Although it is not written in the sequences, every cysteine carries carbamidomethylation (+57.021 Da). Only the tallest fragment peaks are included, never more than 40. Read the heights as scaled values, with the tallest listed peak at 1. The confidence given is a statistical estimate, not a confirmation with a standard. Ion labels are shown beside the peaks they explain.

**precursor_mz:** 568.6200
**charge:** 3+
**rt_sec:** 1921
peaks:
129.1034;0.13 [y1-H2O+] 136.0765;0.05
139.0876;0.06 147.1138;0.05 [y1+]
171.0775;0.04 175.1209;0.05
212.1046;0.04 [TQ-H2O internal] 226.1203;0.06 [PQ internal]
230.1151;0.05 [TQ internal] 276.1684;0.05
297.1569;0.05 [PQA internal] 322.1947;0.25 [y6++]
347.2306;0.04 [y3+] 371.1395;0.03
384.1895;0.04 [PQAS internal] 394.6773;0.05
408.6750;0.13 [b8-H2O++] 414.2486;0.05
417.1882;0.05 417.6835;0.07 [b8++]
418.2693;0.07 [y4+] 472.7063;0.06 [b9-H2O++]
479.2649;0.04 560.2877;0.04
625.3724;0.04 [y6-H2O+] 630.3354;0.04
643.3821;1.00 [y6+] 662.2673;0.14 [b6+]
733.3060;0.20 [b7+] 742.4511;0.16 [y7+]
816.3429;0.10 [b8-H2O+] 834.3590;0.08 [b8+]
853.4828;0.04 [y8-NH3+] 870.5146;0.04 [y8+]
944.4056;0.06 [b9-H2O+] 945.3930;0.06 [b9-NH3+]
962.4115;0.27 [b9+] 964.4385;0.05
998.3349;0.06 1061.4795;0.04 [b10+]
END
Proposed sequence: KEDSSDATQVPQASLK, probability 0.99
Modified residues: none | Monoisotopic mass: 1702.8374 Da | Protein match: Oxidative stress-responsive serine-rich protein 1 (OSER1, Q9NX31) | Position in protein: 163-178 | Taxon: Homo sapiens | Observed mass: 1702.838 Da | Residues whose order the peaks leave open: K1-D6, P11-Q12, S14-L15

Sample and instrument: In terms of species, the sample is from Homo sapiens. The protease used was trypsin. Tandem mass spectra were obtained by HCD.